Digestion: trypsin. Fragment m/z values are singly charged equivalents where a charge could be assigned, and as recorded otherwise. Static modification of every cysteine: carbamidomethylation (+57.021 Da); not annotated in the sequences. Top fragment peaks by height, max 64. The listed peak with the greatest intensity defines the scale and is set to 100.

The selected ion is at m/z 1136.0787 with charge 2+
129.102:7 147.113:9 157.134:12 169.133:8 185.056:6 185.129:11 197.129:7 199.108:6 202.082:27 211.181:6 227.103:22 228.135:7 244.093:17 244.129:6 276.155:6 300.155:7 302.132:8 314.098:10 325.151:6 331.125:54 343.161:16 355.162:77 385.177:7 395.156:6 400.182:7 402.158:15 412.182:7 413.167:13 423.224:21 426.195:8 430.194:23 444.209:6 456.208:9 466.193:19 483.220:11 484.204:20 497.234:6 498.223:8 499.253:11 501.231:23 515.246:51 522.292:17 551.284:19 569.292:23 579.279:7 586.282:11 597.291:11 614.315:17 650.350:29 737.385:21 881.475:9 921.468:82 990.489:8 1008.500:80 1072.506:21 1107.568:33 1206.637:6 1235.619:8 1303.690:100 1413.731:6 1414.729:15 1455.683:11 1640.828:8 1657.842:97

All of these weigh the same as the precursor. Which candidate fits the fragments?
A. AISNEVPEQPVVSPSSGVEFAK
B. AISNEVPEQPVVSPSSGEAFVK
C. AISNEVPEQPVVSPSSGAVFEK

C. The counts of b and y ions that match are 12 for A, 12 for B and 15 for C.

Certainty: near certain, 99%
Assignments: {"1303.69": "y13", "1657.84": "y16", "921.47": "y9", "1008.50": "y10", "355.16": "int PEQ", "331.13": "int SNE", "515.25": "b5", "1107.57": "y11", "650.35": "y6", "202.08": "int SN", "430.19": "int SNEV", "227.10": "int PE", "423.22": "y3", "737.39": "y7", "551.28": "int PEQPV", "244.09": "int NE", "614.32": "b6", "522.29": "y4", "343.16": "int NEV", "1414.73": "y14-NH3", "157.13": "a2", "597.29": "b6-NH3", "499.25": "int PSSGAV", "185.13": "b2", "147.11": "y1", "990.49": "y10-H2O", "1640.83": "y16-NH3", "169.13": "int VP-CO", "498.22": "b5-NH3", "197.13": "int VP", "400.18": "int PSSGA", "228.14": "int GAV", "129.10": "y1-H2O", "1413.73": "y14-H2O", "276.16": "y2", "497.23": "b5-H2O", "444.21": "int ISNE", "1206.64": "y12", "199.11": "int PE-CO", "325.15": "int NEV-H2O"}